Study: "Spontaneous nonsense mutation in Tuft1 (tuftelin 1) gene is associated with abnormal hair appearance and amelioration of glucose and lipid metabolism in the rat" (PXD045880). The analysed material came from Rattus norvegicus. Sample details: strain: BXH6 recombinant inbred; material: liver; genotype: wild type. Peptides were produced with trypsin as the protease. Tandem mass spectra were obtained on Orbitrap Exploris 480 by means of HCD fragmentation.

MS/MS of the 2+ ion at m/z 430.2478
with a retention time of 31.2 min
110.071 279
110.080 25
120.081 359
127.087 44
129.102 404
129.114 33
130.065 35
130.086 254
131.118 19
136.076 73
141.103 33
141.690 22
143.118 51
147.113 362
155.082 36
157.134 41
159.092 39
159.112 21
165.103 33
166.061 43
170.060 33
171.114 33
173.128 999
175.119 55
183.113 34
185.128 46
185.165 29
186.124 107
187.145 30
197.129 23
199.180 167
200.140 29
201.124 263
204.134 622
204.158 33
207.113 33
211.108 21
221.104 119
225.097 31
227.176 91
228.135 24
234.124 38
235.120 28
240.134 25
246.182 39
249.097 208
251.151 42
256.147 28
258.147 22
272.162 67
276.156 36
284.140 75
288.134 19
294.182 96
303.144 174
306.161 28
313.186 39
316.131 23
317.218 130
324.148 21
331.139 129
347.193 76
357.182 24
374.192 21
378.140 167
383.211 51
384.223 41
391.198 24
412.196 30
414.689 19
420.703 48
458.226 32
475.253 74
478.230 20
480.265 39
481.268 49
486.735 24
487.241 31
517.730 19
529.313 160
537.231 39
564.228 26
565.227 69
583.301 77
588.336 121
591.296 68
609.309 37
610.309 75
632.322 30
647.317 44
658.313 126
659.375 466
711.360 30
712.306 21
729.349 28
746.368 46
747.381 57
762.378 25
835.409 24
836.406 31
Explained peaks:
| m/z | ion |
|---|---|
| 147.113 | y1 +K |
| 276.156 | y2 +E |
| 347.193 | y3 +A |
| 475.253 | y4 +Q |
| 588.336 | y5 +L |
| 659.375 | y6 +A |
| 201.124 | b2 +SL |
| 272.162 | b3 +A |
| 129.102 | y1-18 |
| 130.086 | y1-17 |
| 258.147 | y2-18 |
| 458.226 | y4-17 |
| 183.113 | b2-18 |
| 173.128 | a2 |
| 313.186 | int ALQ |
| 384.223 | int ALQA |
Peptide: SLALQAEK - 99%
Modifications: none | Molecular formula: C37H66N10O13 | Monoisotopic mass: 858.4811 Da | Mass error: -0.0 ppm | Intensity explained: 38% | Backbone bonds with an ion: 6 of 7 | Protein: Tumor necrosis factor alpha-induced protein 8-like protein 2 (Tnfaip8l2, Q6AYJ8) | Position in protein: 8-15 | Organism: Rattus norvegicus | Precursor neutral mass: 858.481 Da | Residues the ladder does not order: S1-L2